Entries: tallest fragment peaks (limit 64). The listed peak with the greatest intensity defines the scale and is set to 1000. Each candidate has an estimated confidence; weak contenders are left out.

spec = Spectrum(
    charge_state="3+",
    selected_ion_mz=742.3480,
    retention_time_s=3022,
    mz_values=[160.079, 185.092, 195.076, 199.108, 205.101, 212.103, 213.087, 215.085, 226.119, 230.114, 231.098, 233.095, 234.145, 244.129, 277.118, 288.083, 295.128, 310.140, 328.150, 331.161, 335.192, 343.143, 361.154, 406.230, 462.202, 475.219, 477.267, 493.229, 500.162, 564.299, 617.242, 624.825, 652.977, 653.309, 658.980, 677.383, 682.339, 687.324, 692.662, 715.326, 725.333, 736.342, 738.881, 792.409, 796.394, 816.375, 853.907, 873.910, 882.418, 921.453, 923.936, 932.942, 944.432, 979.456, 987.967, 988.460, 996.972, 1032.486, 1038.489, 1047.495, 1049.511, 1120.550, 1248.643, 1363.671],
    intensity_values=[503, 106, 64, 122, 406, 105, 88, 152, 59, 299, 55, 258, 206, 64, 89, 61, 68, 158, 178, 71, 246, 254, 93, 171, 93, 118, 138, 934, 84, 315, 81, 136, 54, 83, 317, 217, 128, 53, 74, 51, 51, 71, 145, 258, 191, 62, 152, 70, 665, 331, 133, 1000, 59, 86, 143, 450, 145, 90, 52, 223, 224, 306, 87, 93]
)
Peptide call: MTQTGDDLDKAQEDLSAATSK
Reliability: 0.99
Next best: none
Formula: C89H149N25O39S; Bonds covered: 19 of 20; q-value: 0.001; Source protein: Tropomyosin isoforms a/b/d/f (lev-11, Q22866); Location: 50-70; Organism: Caenorhabditis elegans; Observed mass: 2224.022 Da
Peak annotations: y2 = 234.145, y3 = 335.192, y4 = 406.230, y5 = 477.267, y6 = 564.299, y7 = 677.383, y8 = 792.409, y9 = 921.453, y10 = 1049.511, y11 = 1120.550, y12 = 1248.643, y12²⁺ = 624.825, y13 = 1363.671, y13²⁺ = 682.339, y14²⁺ = 738.881, y15²⁺ = 796.394, y16²⁺ = 853.907, y17²⁺ = 882.418, y18²⁺ = 932.942, y19²⁺ = 996.972, y20²⁺ = 1047.495, b2 = 233.095, b3 = 361.154, b4 = 462.202, y10-NH3 = 1032.486, y17-NH3²⁺ = 873.910, y18-H2O²⁺ = 923.936, y19-H2O²⁺ = 987.967, y19-NH3²⁺ = 988.460, y20-H2O²⁺ = 1038.489, b2-H2O = 215.085, b3-H2O = 343.143, a2 = 205.101, precursor-H2O³⁺ = 736.342, int TQ-H2O = 212.103, int TQ = 230.114, int DK = 244.129, int GDD = 288.083, int TQT = 331.161

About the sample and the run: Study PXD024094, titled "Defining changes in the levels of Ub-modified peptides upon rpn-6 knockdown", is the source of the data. This one is from Caenorhabditis elegans. Experimental condition: material: whole worms; genotype: wild type; time: day 5 of adulthood; extract: diGly (K-ε-GG) peptide enrichment; treatment: vector RNAi (control). Digestion of the proteins employed trypsin. The instrument was Q Exactive HF, and the fragmentation method was HCD.